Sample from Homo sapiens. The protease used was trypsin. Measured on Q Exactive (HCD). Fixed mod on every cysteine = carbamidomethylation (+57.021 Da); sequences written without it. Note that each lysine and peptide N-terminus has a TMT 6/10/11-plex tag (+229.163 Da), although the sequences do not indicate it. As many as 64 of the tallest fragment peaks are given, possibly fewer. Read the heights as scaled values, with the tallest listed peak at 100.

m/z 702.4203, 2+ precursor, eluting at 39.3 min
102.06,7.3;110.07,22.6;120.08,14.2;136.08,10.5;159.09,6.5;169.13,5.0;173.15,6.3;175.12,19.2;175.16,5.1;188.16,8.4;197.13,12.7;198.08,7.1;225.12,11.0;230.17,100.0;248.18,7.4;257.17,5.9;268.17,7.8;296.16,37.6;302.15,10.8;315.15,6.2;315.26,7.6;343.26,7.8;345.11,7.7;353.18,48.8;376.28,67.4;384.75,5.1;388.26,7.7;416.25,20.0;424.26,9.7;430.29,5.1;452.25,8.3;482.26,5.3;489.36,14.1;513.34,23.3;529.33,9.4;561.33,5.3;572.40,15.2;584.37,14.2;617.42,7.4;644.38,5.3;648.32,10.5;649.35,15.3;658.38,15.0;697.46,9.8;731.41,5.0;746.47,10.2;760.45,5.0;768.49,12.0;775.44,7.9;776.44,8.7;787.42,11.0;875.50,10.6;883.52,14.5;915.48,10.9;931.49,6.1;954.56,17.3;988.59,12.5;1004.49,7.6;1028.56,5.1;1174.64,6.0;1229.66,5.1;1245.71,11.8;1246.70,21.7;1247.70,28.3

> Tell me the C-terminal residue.
That is lysine (K).

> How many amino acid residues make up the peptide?
A total of 7 residues.

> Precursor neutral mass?
1402.826 Da, the result of (m/z minus 1.00728) times 2.

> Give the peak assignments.
y1 (376.28) | y2 (489.36) | y3 (617.42) | y4 (746.47) | y5 (875.50) | y6 (988.59) | b1 (416.25) | b2 (529.33) | b3 (658.38) | b4 (787.42) | b5 (915.48) | b6 (1028.56) | a1 (388.26) | immonium E (102.06) | immonium W (159.09) | tag ion (230.17)

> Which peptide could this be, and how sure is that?
WLEEQLK [almost certain, 99%]

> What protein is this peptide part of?
Golgin subfamily A member 3 (GOLGA3, Q08378), residues 157 to 163.

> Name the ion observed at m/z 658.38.
Peak at m/z 658.38, assigned b3: the first 3 residues (WLE), charge 1+.

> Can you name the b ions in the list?
b1, b2, b3, b4, b5 and b6.

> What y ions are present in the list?
y1, y2, y3, y4, y5 and y6.